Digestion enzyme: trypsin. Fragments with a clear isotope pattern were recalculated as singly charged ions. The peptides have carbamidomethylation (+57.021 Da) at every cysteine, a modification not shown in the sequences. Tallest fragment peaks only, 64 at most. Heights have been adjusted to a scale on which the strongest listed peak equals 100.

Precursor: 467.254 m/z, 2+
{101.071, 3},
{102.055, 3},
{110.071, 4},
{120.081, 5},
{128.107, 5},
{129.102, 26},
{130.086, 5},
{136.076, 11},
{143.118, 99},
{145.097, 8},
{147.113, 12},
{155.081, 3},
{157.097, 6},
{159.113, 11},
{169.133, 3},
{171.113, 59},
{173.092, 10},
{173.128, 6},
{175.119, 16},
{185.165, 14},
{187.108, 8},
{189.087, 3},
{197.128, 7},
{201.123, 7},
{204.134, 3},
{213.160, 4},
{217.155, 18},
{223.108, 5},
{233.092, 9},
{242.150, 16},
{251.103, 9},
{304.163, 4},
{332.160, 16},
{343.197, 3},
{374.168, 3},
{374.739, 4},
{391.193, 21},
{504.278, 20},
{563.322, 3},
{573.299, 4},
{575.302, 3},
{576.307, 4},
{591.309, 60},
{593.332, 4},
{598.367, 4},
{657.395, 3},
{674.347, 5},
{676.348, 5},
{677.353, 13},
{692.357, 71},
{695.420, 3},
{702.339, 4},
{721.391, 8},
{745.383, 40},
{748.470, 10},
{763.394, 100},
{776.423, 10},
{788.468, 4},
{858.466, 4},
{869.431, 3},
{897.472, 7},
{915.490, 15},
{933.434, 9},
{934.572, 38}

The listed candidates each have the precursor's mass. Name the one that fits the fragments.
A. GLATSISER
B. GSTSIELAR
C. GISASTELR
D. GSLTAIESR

GLATSISER, candidate A. The number of matched b and y ions is 10 for A, 1 for B, 3 for C and 3 for D.

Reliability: 0.99
Assignments:
175.12,y(1)
304.16,y(2)
391.19,y(3)
504.28,y(4)
591.31,y(5)
692.36,y(6)
763.39,y(7)
171.11,b(2)
242.15,b(3)
343.20,b(4)
374.17,y(3)-NH3
573.30,y(5)-H2O
674.35,y(6)-H2O
745.38,y(7)-H2O
858.47,y(8)-H2O
143.12,a(2)
145.10,AT-CO internal
155.08,AT-H2O internal
173.09,AT internal
173.13,SI-CO internal
189.09,TS internal
201.12,SI internal
102.06,immonium E